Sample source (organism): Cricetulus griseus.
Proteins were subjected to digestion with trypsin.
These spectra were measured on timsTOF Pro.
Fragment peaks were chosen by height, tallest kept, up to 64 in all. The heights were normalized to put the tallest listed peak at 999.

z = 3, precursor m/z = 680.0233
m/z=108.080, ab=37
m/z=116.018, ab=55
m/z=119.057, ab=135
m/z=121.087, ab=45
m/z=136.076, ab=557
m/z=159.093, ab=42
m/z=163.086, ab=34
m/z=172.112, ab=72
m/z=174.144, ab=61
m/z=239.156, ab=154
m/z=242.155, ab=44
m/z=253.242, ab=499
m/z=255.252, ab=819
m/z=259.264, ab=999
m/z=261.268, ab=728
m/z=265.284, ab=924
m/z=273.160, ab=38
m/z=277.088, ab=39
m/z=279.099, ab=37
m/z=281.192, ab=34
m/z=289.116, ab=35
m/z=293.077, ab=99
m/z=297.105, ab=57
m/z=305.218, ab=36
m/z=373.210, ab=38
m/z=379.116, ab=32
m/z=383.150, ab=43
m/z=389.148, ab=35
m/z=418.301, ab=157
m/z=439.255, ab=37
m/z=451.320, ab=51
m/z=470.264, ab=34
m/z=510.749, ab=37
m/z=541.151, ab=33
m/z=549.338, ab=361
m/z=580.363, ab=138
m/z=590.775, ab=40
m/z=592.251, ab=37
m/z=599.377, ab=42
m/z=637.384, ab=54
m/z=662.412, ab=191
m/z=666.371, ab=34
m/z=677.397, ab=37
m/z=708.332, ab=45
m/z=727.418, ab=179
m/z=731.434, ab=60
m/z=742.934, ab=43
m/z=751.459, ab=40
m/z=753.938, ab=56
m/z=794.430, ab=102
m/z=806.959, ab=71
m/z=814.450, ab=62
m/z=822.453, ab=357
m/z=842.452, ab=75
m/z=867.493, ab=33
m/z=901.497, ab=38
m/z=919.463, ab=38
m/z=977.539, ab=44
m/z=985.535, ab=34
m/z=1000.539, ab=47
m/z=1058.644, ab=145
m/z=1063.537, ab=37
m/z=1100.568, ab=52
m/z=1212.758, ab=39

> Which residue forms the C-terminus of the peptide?
Residue: lysine (K).

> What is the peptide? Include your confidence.
1. (+304.21)-IMLC(+57.02)YNPDFEK(+304.21), 99%

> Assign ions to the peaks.
136.076 immonium Y
418.301 b1
451.320 y1
470.264 y5++
549.338 b2
580.363 y2
662.412 b3
727.418 y3
822.453 b4
842.452 y4
985.535 b5

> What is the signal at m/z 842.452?
Peak at m/z 842.452, assigned y4: the last 4 residues (DFEK), charge 1+.